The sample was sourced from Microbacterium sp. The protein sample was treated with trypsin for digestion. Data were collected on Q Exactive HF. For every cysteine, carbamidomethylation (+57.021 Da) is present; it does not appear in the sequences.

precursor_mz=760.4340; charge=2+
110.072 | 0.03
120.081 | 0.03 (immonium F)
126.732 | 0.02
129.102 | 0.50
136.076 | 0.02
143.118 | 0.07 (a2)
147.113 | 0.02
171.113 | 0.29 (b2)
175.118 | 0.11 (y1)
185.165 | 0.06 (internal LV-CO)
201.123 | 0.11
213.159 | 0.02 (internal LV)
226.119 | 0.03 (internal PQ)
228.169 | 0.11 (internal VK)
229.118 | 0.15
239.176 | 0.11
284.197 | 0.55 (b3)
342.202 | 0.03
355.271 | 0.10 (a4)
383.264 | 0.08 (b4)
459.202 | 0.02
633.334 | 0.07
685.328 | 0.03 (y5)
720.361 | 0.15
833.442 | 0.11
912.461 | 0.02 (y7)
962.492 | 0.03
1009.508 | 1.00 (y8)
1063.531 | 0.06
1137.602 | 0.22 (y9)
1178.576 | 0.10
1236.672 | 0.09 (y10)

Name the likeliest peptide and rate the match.
#1 VALVKPQVSFFER | probable